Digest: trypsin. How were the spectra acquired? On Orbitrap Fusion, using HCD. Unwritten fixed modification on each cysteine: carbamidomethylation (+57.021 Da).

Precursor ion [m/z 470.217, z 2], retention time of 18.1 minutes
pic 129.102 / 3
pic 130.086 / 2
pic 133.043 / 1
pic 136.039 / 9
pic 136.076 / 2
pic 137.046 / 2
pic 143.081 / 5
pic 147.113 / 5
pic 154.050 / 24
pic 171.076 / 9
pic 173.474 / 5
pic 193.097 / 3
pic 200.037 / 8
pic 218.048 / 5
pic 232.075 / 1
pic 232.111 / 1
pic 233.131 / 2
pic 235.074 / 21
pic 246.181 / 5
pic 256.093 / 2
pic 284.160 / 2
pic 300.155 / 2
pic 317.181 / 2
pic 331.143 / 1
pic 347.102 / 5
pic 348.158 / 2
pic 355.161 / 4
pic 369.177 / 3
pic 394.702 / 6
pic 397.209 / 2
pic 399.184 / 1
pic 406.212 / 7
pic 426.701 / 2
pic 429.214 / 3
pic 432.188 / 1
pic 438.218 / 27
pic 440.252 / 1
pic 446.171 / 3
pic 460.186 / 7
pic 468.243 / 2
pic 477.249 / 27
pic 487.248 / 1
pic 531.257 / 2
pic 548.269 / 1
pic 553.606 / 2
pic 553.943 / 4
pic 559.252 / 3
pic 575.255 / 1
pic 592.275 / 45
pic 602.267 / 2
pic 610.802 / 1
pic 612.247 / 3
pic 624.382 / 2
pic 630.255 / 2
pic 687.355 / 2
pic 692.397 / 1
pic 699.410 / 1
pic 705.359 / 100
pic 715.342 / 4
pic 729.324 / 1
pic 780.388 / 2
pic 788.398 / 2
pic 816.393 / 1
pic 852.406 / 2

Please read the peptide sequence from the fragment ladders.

Converting the precursor at m/z 470.217 (2+) to neutral mass gives 938.419 Da.

In the y series, reading runs from the C-terminus and begins at water plus a proton (19.018):
y1 147.113: +128.095 = K
y2 246.181: +99.068 = V
y3 406.212: +160.031 = C(+57.02)
y4 477.249: +71.037 = A
y5 592.275: +115.026 = D
y6 705.359: +113.084 = L/I
Last y ion to MH+: 234.07 = possibly M(+15.99) + S

From the N-terminus, the b series, with one proton (1.007) as its origin:
b2 235.074: +234.067 = possibly M(+15.99) + S
b3 348.158: +113.084 = L/I

These steps get as far as (234.067 Da)LDACVK, leaving the gaps open. Read L as L or I.

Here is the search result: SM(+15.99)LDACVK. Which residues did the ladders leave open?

- SM(+15.99): calculated 234.067, observed 234.067
Whole peptide: calculated 938.420 Da, measured 938.419.

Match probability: 0.99
Fragment assignments: [(147.11, "y1 +K"), (246.18, "y2 +V"), (406.21, "y3 +C"), (477.25, "y4 +A"), (592.28, "y5 +D"), (705.36, "y6 +L"), (426.70, "y7^2 +M(+15.99)"), (235.07, "b2 +SM(+15.99)"), (348.16, "b3 +L"), (129.10, "y1-18"), (130.09, "y1-17"), (575.26, "y5-17"), (687.36, "y6-18"), (788.40, "y7-64"), (394.70, "y7-64^2"), (171.08, "b2-64"), (284.16, "b3-64"), (399.18, "b4-64"), (630.26, "b6-64"), (729.32, "b7-64"), (438.22, "precursor-64^2"), (232.08, "internal AC"), (300.16, "internal LDA"), (331.14, "internal ACV"), (347.10, "internal DAC"), (446.17, "internal DACV"), (460.19, "internal LDAC"), (133.04, "immonium C(cam)")]